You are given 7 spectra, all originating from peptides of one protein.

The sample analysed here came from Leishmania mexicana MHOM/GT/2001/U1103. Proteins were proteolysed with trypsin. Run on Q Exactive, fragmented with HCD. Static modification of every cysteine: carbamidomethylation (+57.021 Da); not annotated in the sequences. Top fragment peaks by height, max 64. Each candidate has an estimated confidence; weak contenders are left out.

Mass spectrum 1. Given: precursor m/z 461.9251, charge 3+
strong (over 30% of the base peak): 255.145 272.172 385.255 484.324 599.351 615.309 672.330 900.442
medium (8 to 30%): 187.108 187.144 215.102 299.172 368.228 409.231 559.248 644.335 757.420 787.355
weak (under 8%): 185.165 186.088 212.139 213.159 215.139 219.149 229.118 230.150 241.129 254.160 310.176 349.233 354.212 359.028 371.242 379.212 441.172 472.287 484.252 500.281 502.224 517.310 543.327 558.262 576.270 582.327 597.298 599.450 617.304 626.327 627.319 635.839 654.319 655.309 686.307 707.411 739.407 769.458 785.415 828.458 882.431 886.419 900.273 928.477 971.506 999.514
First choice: ITREDGIDVLPR (firm, 99%)
Peak identities: 672.330 -> b6 | 599.351 -> y5 | 484.324 -> y4 | 272.172 -> y2 | 385.255 -> y3 | 255.145 -> y2-NH3 | 615.309 -> b5 | 900.442 -> b8 | 187.144 -> a2 | 187.108 -> int. DV-CO | 644.335 -> a6 | 757.420 -> a7 | 215.102 -> int. DV | 368.228 -> y3-NH3 | 785.415 -> b7 | 502.224 -> int. TRED | 635.839 -> y11++ | 371.242 -> b3 | 654.319 -> b6-H2O | 215.139 -> b2 | 254.160 -> y2-H2O | 185.165 -> int. VL-CO | 769.458 -> y7 | 655.309 -> b6-NH3 | 999.514 -> b9 | 882.431 -> b8-H2O | 213.159 -> int. VL | 472.287 -> a4 | 229.118 -> int. ID | 597.298 -> b5-H2O | 500.281 -> b4 | 582.327 -> y5-NH3 | 354.212 -> b3-NH3

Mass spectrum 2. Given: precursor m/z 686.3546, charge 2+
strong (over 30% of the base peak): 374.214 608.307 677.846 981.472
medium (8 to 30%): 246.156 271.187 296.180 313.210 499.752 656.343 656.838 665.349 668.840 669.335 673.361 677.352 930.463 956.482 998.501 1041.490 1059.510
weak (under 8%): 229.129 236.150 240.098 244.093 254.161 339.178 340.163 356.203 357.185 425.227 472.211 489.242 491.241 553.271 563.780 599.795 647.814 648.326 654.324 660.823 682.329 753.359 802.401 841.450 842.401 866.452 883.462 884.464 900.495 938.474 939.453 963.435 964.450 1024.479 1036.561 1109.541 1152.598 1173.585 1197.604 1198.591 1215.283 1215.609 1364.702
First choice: RREQEALDQAR (good, 90%)
Peak identities: 374.214 -> y3 | 677.846 -> precursor-NH3++ | 981.472 -> b8-NH3 | 608.307 -> y10++ | 1059.510 -> y9 | 313.210 -> b2 | 998.501 -> b8 | 1041.490 -> y9-H2O | 656.343 -> y6-NH3 | 677.352 -> precursor-H2O++ | 673.361 -> y6 | 499.752 -> b8++ | 930.463 -> y8 | 296.180 -> b2-NH3 | 246.156 -> y2 | 682.329 -> b5-NH3 | 356.203 -> y3-H2O | 1215.609 -> y10 | 866.452 -> b7-NH3 | 357.185 -> y3-NH3 | 489.242 -> y4 | 1197.604 -> b10 | 753.359 -> b6-NH3 | 599.795 -> y10-NH3++ | 1198.591 -> y10-NH3 | 244.093 -> int. DQ | 425.227 -> b3-NH3 | 491.241 -> b8-NH3++ | 229.129 -> y2-NH3 | 802.401 -> y7 | 1109.541 -> b9-NH3 | 563.780 -> b9++ | 883.462 -> b7 | 472.211 -> y4-NH3

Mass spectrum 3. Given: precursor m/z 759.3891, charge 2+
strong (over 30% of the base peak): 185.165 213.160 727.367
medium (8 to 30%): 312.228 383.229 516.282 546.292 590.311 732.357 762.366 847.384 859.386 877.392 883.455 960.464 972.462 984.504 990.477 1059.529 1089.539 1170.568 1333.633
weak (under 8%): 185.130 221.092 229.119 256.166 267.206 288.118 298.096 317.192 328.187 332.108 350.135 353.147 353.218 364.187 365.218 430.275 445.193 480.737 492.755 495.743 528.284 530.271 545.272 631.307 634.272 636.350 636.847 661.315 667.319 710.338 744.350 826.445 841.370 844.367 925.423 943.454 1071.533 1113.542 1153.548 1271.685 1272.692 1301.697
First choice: ALYGETGVHCLAAR (good, 90%)
Peak identities: 727.367 -> y6 | 1170.568 -> y11 | 984.504 -> y9 | 883.455 -> y8 | 590.311 -> y5 | 1333.633 -> y12 | 185.130 -> b2 | 430.275 -> y4 | 492.755 -> y9++ | 317.192 -> y3 | 667.319 -> y12++ | 1113.542 -> y10 | 350.135 -> int. YGE | 1153.548 -> y11-NH3 | 710.338 -> y6-NH3 | 256.166 -> int. LAA | 288.118 -> int. GET

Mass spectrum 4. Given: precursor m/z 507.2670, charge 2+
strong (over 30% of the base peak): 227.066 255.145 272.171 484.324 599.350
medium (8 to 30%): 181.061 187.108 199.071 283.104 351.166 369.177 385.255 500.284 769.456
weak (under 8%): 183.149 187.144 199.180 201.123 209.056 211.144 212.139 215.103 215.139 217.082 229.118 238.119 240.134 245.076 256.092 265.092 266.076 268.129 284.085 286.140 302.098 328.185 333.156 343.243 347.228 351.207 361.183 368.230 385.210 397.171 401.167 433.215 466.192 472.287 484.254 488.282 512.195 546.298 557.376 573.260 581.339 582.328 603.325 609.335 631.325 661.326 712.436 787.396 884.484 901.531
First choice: EDGIDVLPR (firm, 99%)
Peak identities: 599.350 -> y5 | 484.324 -> y4 | 272.171 -> y2 | 255.145 -> y2-NH3 | 227.066 -> b2-H2O | 385.255 -> y3 | 769.456 -> y7 | 187.108 -> int. DV-CO | 302.098 -> b3 | 215.103 -> int. DV | 286.140 -> int. DGI | 368.230 -> y3-NH3 | 284.085 -> b3-H2O | 884.484 -> y8 | 512.195 -> b5-H2O | 217.082 -> a2 | 245.076 -> b2 | 712.436 -> y6 | 397.171 -> b4-H2O | 582.328 -> y5-NH3 | 229.118 -> int. ID | 183.149 -> int. LP-CO | 581.339 -> y5-H2O | 328.185 -> int. IDV | 201.123 -> int. ID-CO | 211.144 -> int. LP | 401.167 -> int. DGID | 385.210 -> int. GIDV

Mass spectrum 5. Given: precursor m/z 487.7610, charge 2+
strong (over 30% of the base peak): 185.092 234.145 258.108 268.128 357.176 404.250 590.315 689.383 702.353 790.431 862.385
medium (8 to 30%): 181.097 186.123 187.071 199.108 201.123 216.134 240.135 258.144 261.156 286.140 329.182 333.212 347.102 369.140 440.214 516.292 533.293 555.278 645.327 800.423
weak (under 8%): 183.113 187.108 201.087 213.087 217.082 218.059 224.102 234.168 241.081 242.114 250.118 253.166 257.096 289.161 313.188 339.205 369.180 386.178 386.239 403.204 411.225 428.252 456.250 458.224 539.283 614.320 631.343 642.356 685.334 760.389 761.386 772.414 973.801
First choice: SPTVGEAVSK (firm, 99%)
Peak identities: 590.315 -> y6 | 234.145 -> y2 | 258.108 -> int. GEA | 790.431 -> y8 | 689.383 -> y7 | 268.128 -> b3-H2O | 185.092 -> b2 | 357.176 -> int. VGEA | 404.250 -> y4 | 333.212 -> y3 | 187.071 -> int. GE | 286.140 -> b3 | 258.144 -> a3 | 216.134 -> y2-H2O | 199.108 -> int. PT | 181.097 -> int. PT-H2O | 555.278 -> int. PTVGEA | 533.293 -> y5 | 201.123 -> int. TV | 183.113 -> int. TV-H2O | 386.239 -> y4-H2O | 187.108 -> int. VS | 772.414 -> y8-H2O | 201.087 -> int. EA
Looks chimeric with: ICGELNNR [z=2] - 289.161 -> y2 | 403.204 -> y3 | 516.292 -> y4 | 645.327 -> y5 | 702.353 -> y6 | 862.385 -> y7

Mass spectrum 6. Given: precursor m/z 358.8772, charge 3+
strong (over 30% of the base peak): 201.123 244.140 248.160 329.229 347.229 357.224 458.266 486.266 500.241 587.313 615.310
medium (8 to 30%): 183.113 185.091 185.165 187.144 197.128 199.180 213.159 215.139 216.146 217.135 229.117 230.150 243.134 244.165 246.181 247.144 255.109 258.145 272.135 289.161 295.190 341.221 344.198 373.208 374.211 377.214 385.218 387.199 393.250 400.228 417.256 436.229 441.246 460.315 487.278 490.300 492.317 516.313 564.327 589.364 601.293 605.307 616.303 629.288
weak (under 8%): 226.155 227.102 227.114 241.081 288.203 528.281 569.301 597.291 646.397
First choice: RSLEEIVTK (firm, 99%)
Peak identities: 248.160 -> y2 | 329.229 -> a3 | 357.224 -> b3 | 486.266 -> b4 | 615.310 -> b5 | 587.313 -> a5 | 244.140 -> b2 | 347.229 -> y3 | 230.150 -> y2-H2O | 216.146 -> a2 | 460.315 -> y4 | 227.114 -> b2-NH3

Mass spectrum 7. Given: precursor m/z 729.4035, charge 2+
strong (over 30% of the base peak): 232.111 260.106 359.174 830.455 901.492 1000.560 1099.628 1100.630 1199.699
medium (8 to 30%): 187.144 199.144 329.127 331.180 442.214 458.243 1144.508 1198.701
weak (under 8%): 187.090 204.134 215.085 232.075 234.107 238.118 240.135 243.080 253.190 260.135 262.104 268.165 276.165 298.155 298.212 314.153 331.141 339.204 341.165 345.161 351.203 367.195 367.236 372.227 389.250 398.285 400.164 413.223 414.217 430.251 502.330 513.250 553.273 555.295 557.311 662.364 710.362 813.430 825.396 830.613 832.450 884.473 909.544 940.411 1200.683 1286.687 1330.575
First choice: CVVVVAPACIITR (firm, 99%)
Peak identities: 232.111 -> a2 | 260.106 -> b2 | 359.174 -> b3 | 830.455 -> y7 | 901.492 -> y8 | 1000.560 -> y9 | 1100.630 -> y10 iso1 | 1099.628 -> y10 | 1199.699 -> y11 iso1 | 1198.701 -> y11 | 329.127 -> int. PAC | 458.243 -> b4 | 442.214 -> int. PACI | 199.144 -> int. VV | 331.180 -> a3 | 555.295 -> int. PACII | 298.212 -> int. VVV | 884.473 -> y8-NH3 | 813.430 -> y7-NH3 | 268.165 -> int. VAP | 341.165 -> b3-H2O | 276.165 -> y2 | 240.135 -> int. APA | 502.330 -> y4 | 430.251 -> a4 | 232.075 -> int. AC | 367.236 -> int. VVAP | 557.311 -> b5 | 372.227 -> y3-NH3 | 389.250 -> y3 | 662.364 -> y5 | 339.204 -> int. VAPA | 400.164 -> int. APAC | 345.161 -> int. ACI

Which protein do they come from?
I/6 autoantigen-like protein (LMXM_22_1460, E9AVX8).

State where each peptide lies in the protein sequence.
ITREDGIDVLPR (14-25), EDGIDVLPR (17-25), SPTVGEAVSK (41-50), CVVVVAPACIITR (82-94), RSLEEIVTK (95-103), ALYGETGVHCLAAR (139-152), RREQEALDQAR (162-172).

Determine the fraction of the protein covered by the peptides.
69 of 204 amino acid residues (34%).